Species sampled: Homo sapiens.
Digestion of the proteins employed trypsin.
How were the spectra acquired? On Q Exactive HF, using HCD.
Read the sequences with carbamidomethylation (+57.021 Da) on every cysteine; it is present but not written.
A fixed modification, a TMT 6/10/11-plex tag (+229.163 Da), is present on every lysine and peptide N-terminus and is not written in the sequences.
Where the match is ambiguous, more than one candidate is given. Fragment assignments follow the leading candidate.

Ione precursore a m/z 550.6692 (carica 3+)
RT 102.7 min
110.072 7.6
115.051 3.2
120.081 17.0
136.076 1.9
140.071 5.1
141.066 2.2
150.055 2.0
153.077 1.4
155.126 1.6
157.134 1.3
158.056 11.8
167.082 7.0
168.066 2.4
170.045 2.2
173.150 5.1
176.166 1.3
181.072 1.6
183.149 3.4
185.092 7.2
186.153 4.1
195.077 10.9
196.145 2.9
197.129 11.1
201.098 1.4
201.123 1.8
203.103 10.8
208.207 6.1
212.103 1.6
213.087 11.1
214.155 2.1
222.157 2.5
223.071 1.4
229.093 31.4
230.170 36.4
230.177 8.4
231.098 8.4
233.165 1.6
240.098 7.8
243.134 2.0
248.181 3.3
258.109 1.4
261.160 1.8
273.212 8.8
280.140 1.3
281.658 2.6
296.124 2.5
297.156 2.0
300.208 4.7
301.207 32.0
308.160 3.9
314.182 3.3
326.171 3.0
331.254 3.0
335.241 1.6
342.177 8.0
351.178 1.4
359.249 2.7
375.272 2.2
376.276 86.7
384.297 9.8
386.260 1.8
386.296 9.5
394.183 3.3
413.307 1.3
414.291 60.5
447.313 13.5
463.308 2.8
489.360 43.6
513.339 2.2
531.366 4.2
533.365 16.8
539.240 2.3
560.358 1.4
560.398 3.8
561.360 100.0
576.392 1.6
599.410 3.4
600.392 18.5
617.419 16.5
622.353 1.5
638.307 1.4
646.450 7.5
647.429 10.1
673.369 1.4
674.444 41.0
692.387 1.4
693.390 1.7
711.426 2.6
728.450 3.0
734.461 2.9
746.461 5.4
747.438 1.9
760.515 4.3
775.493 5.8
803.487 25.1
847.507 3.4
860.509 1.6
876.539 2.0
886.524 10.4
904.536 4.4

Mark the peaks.
y1: 376.276
y2: 489.360
y3: 617.419
y4: 746.461
y5: 847.507
b1: 301.207
b2: 414.291
b3: 561.360
b4: 674.444
b5: 803.487
b6: 904.536
y1-NH3: 359.249
y3-H2O: 599.410
y3-NH3: 600.392
y4-H2O: 728.450
b6-H2O: 886.524
a1: 273.212
a2: 386.296
a3: 533.365
a4: 646.450
a5: 775.493
a6: 876.539
internal ET-CO: 203.103
internal ET-H2O: 213.087
internal ET: 231.098
internal LF-CO: 233.165
internal EQ-H2O: 240.098
internal LE: 243.134
internal EQ: 258.109
internal LF: 261.160
Imm-F: 120.081
intact tag: 230.170

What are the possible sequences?
1. ALFLETEQLK [99%]

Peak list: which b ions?
b1, b2, b3, b4, b5 and b6.